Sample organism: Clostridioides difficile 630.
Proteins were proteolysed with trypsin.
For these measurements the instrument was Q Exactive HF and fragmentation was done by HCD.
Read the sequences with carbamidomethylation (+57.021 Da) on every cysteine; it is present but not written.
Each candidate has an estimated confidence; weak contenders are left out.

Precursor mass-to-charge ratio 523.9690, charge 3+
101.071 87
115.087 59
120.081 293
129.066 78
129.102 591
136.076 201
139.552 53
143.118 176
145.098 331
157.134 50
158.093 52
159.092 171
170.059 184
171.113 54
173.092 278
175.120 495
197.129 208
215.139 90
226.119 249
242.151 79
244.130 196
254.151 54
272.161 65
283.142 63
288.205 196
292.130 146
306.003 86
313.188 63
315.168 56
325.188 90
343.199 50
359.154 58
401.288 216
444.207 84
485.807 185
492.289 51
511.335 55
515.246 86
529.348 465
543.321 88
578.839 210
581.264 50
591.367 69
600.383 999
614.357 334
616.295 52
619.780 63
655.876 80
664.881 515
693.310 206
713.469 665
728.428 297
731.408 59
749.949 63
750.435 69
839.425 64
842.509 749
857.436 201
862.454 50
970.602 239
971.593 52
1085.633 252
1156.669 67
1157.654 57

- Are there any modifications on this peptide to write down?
  No, none to report.

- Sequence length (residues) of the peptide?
  15 residues long.

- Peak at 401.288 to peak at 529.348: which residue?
  The distance between the peaks is 128.060, which fits the residue mass of glutamine (Q), 128.059.

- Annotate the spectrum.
  175.12 y1+ +R | 288.21 y2+ +L | 401.29 y3+ +L | 529.35 y4+ +Q | 600.38 y5+ +A | 713.47 y6+ +I | 842.51 y7+ +E | 970.60 y8+ +K | 485.81 y8++ | 1085.63 y9+ +D | 543.32 y9++ | 1156.67 y10+ +A | 578.84 y10++ | 614.36 y11++ +A | 664.88 y12++ +T | 129.07 b2+ +AG | 242.15 b3+ +I | 343.20 b4+ +T | 857.44 b9+ | 158.09 y1-NH3+ | 511.34 y4-H2O+ | 655.88 y12-H2O++ | 325.19 b4-H2O+ | 839.43 b9-H2O+ | 101.07 a2+ | 143.12 internal GI-CO | 145.10 internal TA-CO | 171.11 internal GI | 173.09 internal TA | 197.13 internal IT-H2O | 215.14 internal IT | 244.13 internal DK | 254.15 internal GIT-H2O | 272.16 internal GIT | 313.19 internal IAQ | 315.17 internal ADK | 359.15 internal TAAD | 444.21 internal ADKE

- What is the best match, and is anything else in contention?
  AGITAADKEIAQLLR, probability 99%

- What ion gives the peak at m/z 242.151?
  m/z 242.151 is identified as b3+, representing the first 3 residues (AGI), charge 1+.